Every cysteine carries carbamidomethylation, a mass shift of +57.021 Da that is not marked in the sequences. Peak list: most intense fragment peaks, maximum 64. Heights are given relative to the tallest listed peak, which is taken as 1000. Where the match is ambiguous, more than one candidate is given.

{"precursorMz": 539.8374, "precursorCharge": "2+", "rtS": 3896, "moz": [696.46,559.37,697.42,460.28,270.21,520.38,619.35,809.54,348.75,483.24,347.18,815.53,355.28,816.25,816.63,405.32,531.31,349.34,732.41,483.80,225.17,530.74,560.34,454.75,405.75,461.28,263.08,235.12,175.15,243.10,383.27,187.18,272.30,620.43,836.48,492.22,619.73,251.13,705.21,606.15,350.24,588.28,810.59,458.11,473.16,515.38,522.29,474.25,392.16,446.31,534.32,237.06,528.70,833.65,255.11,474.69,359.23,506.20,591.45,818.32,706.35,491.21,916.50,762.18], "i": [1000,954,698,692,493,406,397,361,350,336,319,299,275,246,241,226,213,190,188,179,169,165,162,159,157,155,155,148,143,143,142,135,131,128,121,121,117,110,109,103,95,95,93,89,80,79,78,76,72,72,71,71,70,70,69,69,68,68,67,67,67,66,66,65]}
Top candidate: IGVLHVLTAR
ID confidence: 99%
Calculated monoisotopic mass: 1077.6659 Da; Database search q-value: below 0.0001; Protein's organism: Prymnesium parvum; Precursor neutral mass: 1077.660 Da; Residues the ladder does not order: none
Marked peaks: 175.15 is y(1), 347.18 is y(3), 460.28 is y(4), 559.37 is y(5), 696.46 is y(6), 348.75 is y(6)(2+), 809.54 is y(7), 405.32 is y(7)(2+), 454.75 is y(8)(2+), 483.24 is y(9)(2+), 270.21 is b(3), 383.27 is b(4), 520.38 is b(5), 619.35 is b(6), 732.41 is b(7), 833.65 is b(8), 815.53 is b(8)-H2O, 355.28 is a(4), 591.45 is a(6), 530.74 is p-H2O(2+), 461.28 is y(4) 13C, 560.34 is y(5) 13C, 810.59 is y(7) 13C

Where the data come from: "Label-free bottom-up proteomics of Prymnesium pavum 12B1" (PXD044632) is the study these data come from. In terms of species, the sample is from Prymnesium parvum. Recorded for this sample: strain: 12B1; material: lyophilized cell pellet; extract: tryptic peptides (urea/SDS lysate). Peptides were produced with trypsin as the protease. The measurements used Orbitrap Fusion as the mass spectrometer and CID for fragmentation. Fragments were measured at unit resolution, so match them within 0.5 m/z.